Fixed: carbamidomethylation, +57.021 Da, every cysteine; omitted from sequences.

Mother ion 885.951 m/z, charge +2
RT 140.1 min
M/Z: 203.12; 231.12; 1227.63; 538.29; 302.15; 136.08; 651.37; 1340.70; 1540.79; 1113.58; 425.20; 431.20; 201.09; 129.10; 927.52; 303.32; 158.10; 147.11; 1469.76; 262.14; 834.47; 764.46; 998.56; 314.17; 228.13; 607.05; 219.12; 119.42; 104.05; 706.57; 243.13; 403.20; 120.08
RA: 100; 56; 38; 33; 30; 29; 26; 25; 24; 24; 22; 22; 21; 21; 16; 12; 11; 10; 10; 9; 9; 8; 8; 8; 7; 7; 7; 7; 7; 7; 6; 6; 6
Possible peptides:
  MVAELNDAYILLYDK | 0.99
Modifications: none; Theoretical neutral mass: 1769.8910 Da; Observed mass: 1769.887 Da
Labelled peaks: 104.05 = immonium M; 129.10 = y1-H2O; 136.08 = immonium Y; 147.11 = y1; 201.09 = int AE; 203.12 = a2; 228.13 = int LN; 231.12 = b2; 243.13 = int EL; 262.14 = y2; 302.15 = b3; 314.17 = int AEL; 403.20 = a4; 425.20 = y3; 431.20 = b4; 538.29 = y4; 651.37 = y5; 764.46 = y6; 927.52 = y7; 998.56 = y8; 1113.58 = y9; 1227.63 = y10; 1340.70 = y11; 1469.76 = y12; 1540.79 = y13

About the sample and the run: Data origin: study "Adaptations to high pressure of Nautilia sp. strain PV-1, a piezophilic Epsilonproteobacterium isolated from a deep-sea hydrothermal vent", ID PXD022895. The sample under study is from Nautilia sp. PV-1. The study examines how hydrostatic pressure affects protein expression in a piezophilic, thermophilic, chemolithoautotrophic deep-sea vent bacterium. Cells were grown in a high-pressure continuous culture at high pressure (20 MPa) and low pressure, and in low-pressure batch culture, and compared by label-free spectral-counting proteomics with two biological and two technical replicates. Conditions of this sample: strain: PV-1; material: cells; genome: NZ_CP026530. Protease for the digest: trypsin. Instrument of acquisition: Q Exactive HF.